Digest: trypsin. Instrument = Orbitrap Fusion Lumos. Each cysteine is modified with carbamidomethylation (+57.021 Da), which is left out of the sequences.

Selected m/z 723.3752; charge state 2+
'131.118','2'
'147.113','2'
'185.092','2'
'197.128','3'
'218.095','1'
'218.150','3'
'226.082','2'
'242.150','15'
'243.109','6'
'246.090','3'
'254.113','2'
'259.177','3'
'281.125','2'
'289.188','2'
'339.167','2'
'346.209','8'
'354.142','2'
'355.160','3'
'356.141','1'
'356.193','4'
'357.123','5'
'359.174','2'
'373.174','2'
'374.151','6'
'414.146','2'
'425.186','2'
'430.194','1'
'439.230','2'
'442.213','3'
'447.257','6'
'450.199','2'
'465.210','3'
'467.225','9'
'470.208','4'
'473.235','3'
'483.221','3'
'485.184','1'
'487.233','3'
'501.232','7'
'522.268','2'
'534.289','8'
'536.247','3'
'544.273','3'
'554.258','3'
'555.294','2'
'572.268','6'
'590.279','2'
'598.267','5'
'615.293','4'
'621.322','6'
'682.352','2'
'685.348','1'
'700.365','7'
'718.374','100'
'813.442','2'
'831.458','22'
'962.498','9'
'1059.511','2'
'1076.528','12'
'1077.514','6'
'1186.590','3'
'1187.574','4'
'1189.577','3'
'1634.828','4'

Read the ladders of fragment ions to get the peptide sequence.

In neutral form, the 2+ precursor at m/z 723.3752 has a mass of 1444.736 Da.

y series, read from the C-terminus, starting from water plus a proton (19.018):
y1 147.113: +128.095 = K
y2 218.150: +71.037 = A
y3 289.188: +71.038 = A
y4 346.209: +57.021 = G
y5 447.257: +101.048 = T
y6 534.289: +87.032 = S
y7 621.322: +87.033 = S
y8 718.374: +97.052 = P
y9 831.458: +113.084 = L/I
y10 962.498: +131.040 = M
Gap from the last y ion to MH+: 483.25 = a stretch that the mass alone does not identify

b series from the N-terminal end, starting value H+ (1.007):
b? 242.150: +241.143 = possibly L/I + Q
b? 615.293: +373.143 = a stretch that the mass alone does not identify

From b 242.150, y 962.498 and the neutral mass: 242.10 = possibly N + Q

These steps get as far as <241.143><242.10>MLPSSTGAAK, leaving the gaps open. Each L may be isoleucine.

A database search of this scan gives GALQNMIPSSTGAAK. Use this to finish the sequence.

GAL weighs 241.143, for the gap of 241.143.
QN weighs 242.102, for the gap of 242.10.
The whole peptide comes to 1444.734 Da, against 1444.736 measured.

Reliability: firm, 99%
Fragment matches: 718.374: y8 | 831.458: y9 | 242.150: b3 | 962.498: y10 | 467.225: b5-NH3 | 346.209: y4 | 534.289: y6 | 700.365: y8-H2O | 501.232: internal PSSTGA | 447.257: y5 | 621.322: y7 | 374.151: internal QNM | 243.109: internal QN | 598.267: b6-NH3 | 356.193: internal LQN | 1187.574: y12-NH3 | 615.293: b6 | 473.235: y10-NH3^2 | 246.090: internal NM | 487.233: internal LQNM | 218.150: y2 | 1186.590: y12-H2O | 359.174: internal NMI | 289.188: y3 | 1059.511: y11-NH3 | 147.113: y1 | 813.442: y9-H2O | 373.174: internal PSST | 185.092: internal PS | 218.095: internal NM-CO | 430.194: internal PSSTG